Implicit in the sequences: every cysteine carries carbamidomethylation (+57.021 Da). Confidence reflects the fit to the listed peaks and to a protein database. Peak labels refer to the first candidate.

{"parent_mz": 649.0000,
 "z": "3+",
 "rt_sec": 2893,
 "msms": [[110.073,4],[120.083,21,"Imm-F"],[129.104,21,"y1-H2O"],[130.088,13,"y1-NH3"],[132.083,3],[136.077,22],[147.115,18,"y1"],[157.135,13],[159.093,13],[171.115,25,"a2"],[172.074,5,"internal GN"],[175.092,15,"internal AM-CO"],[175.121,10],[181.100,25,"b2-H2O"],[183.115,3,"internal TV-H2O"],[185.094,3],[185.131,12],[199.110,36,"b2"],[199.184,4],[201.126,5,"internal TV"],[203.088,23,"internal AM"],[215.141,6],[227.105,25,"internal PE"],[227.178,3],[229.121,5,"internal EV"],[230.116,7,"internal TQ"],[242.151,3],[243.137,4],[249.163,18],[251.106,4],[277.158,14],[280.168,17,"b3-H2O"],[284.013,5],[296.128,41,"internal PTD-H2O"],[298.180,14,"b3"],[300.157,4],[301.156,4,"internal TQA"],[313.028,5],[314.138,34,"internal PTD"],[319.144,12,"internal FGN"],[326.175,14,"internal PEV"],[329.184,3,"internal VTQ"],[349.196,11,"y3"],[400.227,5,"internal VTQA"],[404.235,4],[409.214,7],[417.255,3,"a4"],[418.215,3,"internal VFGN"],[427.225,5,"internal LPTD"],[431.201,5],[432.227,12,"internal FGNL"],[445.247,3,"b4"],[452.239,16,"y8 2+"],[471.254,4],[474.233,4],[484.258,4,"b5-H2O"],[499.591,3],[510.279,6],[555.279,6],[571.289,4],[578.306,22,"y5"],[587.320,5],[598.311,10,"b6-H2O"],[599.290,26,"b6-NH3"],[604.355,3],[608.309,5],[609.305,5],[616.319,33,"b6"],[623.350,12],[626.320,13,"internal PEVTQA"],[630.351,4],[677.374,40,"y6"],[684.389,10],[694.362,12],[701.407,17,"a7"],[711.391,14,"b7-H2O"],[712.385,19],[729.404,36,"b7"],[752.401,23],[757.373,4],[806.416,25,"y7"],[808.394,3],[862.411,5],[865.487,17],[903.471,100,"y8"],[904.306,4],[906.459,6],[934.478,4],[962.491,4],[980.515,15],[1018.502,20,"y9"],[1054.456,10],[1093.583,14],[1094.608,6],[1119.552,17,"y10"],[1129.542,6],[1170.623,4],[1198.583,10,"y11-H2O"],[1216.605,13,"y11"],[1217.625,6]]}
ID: PTVFGNLPTDPEVTQAMK, 99%
PTMs: none
Molecular formula: C86H137N21O28S
Calculated mass: 1943.9663 Da
Share of listed intensity explained: 68%
Protein match: Tyrosine aminotransferase (TAT, P17735)
Protein positions: 81-98
Precursor neutral mass: 1943.978 Da
Stretches of unproven order: P1-T2, G5-N6, T14-Q15, A16-M17

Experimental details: The analysed material came from Homo sapiens. The peptide ions were fragmented by HCD.